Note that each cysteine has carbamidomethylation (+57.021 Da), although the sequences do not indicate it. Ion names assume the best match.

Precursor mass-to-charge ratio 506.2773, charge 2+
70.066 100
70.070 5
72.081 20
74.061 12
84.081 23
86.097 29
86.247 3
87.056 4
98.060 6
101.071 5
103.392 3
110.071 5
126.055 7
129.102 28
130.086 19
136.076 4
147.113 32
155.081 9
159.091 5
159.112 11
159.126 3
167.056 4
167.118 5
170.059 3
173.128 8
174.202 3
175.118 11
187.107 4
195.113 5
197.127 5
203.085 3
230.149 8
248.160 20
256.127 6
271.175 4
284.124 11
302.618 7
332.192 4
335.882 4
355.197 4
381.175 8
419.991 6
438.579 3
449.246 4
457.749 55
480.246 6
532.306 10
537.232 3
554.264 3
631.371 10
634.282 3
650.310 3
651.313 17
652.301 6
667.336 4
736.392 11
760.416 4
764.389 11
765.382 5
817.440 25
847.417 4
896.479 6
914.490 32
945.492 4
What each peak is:
  147.113 y1 +K
  248.160 y2 +T
  532.306 y5 +GNL
  631.371 y6 +V
  760.416 y7 +E
  817.440 y8 +G
  914.490 y9 +P
  457.749 y9^2
  195.113 b2 +PP
  381.175 b4 +GE
  480.246 b5 +V
  651.313 b7 +GN
  764.389 b8 +L
  129.102 y1-H2O
  130.086 y1-NH3
  230.149 y2-H2O
  896.479 y9-H2O
  634.282 b7-NH3
  167.118 a2
  736.392 a8
  155.081 int. PG
  284.124 int. PGE
  70.066 imm P
  72.081 imm V
  74.061 imm T
  84.081 imm K-NH3
  86.097 imm L/I
  87.056 imm N
Proposed sequence: PPGEVGNLTK
Conf.: high, 99%
Elemental formula: C44H74N12O15 | Monoisotopic mass: 1010.5397 Da | Mass error: +0.4 ppm | Cleavages seen: 8 of 9 | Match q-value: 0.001 | Protein: Uncharacterized protein (ASPBRDRAFT_191808, A0A1L9UV60) | Termini: one end was not made by the enzyme | Order not fixed by the main ion series: G6-N7

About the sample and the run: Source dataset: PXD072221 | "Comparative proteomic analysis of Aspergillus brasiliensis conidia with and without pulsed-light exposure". Sample from Aspergillus brasiliensis CBS 101740. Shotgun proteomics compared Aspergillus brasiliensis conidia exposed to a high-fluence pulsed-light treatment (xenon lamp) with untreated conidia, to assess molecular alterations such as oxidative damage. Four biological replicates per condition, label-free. Sample details: strain: CBS 101740; material: conidia; treatment: pulsed light; dose: 1.24 J/cm2. Proteins were digested with trypsin. Source instrument: Q Exactive HF.